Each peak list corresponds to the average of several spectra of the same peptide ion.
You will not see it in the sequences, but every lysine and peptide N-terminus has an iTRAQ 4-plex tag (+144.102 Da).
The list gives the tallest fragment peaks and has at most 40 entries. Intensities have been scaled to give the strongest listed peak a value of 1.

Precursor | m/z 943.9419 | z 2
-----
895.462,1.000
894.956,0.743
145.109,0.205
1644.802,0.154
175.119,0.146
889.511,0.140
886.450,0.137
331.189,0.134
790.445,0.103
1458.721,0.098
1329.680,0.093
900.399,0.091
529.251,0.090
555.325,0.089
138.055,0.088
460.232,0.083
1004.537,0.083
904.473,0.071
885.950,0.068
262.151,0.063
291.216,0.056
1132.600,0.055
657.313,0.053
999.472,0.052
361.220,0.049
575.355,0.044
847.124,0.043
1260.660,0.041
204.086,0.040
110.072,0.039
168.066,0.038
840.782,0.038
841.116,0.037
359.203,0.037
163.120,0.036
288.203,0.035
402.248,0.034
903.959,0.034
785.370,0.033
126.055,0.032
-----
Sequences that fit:
* WES[Phospho]QQDVSQTLVSR, 0.99
Calculated mass: 1885.8693 Da
Share of listed intensity explained: 75%
Cleavages seen: 11 of 13
Order not shown by the fragments: S8-Q9, T10-L11
Matched peaks:
m/z 145.109: whole tag
m/z 175.119: y1
m/z 262.151: y2
m/z 331.189: b1
m/z 361.220: y3
m/z 460.232: b2
m/z 529.251: b3-H3PO4
m/z 575.355: y5
m/z 657.313: b4-H3PO4
m/z 785.370: b5-H3PO4
m/z 790.445: y7
m/z 889.511: y8
m/z 894.956: parent-H3PO4++
m/z 895.462: parent-H3PO4++ 13C
m/z 900.399: b6-H3PO4
m/z 999.472: b7-H3PO4
m/z 1004.537: y9
m/z 1132.600: y10
m/z 1260.660: y11
m/z 1329.680: y12-H3PO4
m/z 1458.721: y13-H3PO4

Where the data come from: The sample was taken from Mus musculus. Fragmentation type: HCD.